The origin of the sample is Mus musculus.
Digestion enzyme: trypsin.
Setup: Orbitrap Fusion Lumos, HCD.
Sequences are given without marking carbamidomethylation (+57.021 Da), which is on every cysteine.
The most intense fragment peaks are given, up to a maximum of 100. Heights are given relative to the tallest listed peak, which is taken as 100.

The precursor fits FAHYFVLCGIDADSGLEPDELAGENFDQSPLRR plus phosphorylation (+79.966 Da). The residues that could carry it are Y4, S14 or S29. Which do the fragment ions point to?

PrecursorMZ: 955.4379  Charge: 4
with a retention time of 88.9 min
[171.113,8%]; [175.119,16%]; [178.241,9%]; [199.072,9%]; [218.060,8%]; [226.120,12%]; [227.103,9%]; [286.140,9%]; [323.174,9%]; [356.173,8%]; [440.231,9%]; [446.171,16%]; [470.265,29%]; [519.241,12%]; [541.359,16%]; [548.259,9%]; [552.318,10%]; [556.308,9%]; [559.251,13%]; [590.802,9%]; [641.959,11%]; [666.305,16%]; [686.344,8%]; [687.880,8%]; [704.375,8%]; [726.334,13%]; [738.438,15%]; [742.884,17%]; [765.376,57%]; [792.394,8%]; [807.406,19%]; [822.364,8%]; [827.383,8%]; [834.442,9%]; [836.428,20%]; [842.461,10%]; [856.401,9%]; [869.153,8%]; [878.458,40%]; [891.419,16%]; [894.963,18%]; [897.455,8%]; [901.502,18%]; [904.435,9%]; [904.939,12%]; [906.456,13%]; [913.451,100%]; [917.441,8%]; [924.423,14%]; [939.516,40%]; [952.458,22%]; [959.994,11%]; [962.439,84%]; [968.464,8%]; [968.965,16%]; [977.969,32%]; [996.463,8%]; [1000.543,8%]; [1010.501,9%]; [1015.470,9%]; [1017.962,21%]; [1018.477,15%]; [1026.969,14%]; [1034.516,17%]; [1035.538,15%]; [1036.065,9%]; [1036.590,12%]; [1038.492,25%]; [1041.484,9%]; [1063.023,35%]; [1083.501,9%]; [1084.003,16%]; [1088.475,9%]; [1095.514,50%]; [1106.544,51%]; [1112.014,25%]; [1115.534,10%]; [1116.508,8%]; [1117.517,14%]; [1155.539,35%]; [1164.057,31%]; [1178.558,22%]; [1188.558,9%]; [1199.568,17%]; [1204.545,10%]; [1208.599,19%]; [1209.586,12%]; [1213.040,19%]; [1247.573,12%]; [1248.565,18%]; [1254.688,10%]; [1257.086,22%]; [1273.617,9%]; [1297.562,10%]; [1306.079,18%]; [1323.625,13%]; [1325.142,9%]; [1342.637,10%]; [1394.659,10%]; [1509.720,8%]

The evidence from y6 at 836.428, y16^2+ at 962.439 and y19^2+ at 1112.014 fits S29 and not S14. The ions b6 at 765.376, y16^2+ at 962.439 and b9 at 1095.514 fit S29 and not Y4. The modified site is S29, giving FAHYFVLCGIDADSGLEPDELAGENFDQS[Phospho]PLRR.

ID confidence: very high
Annotation: 171.113 is int(GI), 175.119 is y1, 218.060 is int(CG), 227.103 is int(EP), 286.140 is int(GID), 356.173 is b3, 446.171 is int(CGID), 519.241 is b4, 541.359 is y4, 548.259 is b9^2+, 641.959 is y16^3+, 666.305 is b5, 686.344 is y12-H3PO4^2+, 726.334 is y12-H2O^2+, 738.438 is y6-H3PO4, 742.884 is y13-H3PO4^2+, 765.376 is b6, 807.406 is y14-H3PO4^2+, 827.383 is b15^2+, 836.428 is y6, 856.401 is y14^2+, 878.458 is b7, 913.451 is y16-H3PO4^2+, 962.439 is y16^2+, 977.969 is y17-H3PO4^2+, 1000.543 is y8-H3PO4, 1010.501 is a8, 1017.962 is y17-H2O^2+, 1026.969 is y17^2+, 1034.516 is y18-H3PO4^2+, 1038.492 is b8, 1063.023 is y19-H3PO4^2+, 1083.501 is y18^2+, 1084.003 is y18^2+ M+1, 1095.514 is b9, 1106.544 is y20-H3PO4^2+, 1112.014 is y19^2+, 1155.539 is y20^2+, 1164.057 is y21-H3PO4^2+, 1199.568 is y22-H3PO4^2+, 1204.545 is y21-NH3^2+, 1208.599 is b10, 1213.040 is y21^2+, 1248.565 is y22^2+, 1257.086 is y23-H3PO4^2+, 1297.562 is y23-NH3^2+, 1306.079 is y23^2+, 1323.625 is b11, 1394.659 is b12